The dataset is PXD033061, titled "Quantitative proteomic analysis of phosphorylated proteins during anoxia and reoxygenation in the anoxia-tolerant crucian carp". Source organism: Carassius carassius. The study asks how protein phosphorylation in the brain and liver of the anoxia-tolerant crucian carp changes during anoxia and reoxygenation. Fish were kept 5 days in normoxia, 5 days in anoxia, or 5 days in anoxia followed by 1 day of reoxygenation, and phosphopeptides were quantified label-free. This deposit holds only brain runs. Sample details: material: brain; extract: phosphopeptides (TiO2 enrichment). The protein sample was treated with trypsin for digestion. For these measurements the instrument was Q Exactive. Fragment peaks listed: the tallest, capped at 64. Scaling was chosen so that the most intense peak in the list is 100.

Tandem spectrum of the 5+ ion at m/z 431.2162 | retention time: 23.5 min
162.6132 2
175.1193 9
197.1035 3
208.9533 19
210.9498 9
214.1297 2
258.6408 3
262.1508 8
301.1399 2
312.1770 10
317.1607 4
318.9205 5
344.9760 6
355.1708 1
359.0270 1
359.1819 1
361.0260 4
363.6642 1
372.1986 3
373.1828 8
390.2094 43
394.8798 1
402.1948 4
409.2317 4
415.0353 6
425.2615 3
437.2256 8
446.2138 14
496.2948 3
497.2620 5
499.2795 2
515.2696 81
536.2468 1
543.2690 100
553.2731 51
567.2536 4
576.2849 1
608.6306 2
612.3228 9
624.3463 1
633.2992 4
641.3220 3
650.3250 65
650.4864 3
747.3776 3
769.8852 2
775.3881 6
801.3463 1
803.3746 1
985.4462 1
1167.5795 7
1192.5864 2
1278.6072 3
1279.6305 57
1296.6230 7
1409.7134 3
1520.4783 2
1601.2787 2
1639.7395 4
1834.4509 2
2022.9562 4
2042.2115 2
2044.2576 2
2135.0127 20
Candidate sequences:
1) KSNFHELEQEREEAIHR, probability 0.90
Modified residues: none
Elemental formula: C91H142N30O31
Monoisotopic mass: 2151.0457 Da
Error: -0.5 ppm
Intensity explained: 8%
Bonds covered: 8 of 16
Protein: Homer protein homolog 3-like isoform X1 (LOC113111933, A0A6P6QH91)
Protein positions: 285-301
Stretches of unproven order: K1-H5, Q9-E13
Ions assigned:
- y1, 175.12
- y2, 312.18
- b6-NH3^2+, 363.66
- y3, 425.26
- y4, 496.29
- y12^2+, 769.89
- y9, 1167.58
- y10-H2O, 1278.61
- y10, 1296.62
- y11, 1409.71
- b13-NH3, 1639.74